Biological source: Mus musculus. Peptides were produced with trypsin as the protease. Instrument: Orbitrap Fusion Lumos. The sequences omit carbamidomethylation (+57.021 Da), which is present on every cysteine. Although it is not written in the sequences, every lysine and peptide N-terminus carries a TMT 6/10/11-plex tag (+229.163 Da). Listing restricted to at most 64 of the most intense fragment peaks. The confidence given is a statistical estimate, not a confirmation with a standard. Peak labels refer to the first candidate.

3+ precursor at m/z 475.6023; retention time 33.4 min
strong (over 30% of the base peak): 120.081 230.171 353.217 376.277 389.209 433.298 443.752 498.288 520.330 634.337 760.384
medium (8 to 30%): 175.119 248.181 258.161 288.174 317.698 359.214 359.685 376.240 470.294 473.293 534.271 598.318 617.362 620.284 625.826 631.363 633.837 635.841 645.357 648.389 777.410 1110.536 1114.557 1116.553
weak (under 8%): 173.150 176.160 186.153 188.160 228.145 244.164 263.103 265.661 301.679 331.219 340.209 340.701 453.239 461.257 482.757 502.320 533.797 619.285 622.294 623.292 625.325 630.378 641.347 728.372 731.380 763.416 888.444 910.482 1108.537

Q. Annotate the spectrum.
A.
mz,ion
376.28,y1 +K
433.30,y2 +G
520.33,y3 +S
648.39,y4 +Q
763.42,y5 +D
910.48,y6 +F
533.80,y7++ +R
359.21,b1 +E
258.16,b2++ +R
777.41,b4 +FD
389.21,b4++
453.24,b5++ +Q
502.32,y3-H2O
630.38,y4-H2O
631.36,y4-NH3
498.29,b2-NH3
645.36,b3-NH3
760.38,b4-NH3
888.44,b5-NH3
331.22,a1
263.10,int(FD)
120.08,imm(F)
230.17,cleaved tag

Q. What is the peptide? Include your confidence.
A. ERFDQSGK (confidence 0.99)

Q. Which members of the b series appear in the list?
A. b1, b2, b4 and b5.

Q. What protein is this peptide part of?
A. Tubulin polymerization-promoting protein (Tppp, Q7TQD2), residues 177 to 184.

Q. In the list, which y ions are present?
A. y1, y2, y3, y4, y5, y6 and y7.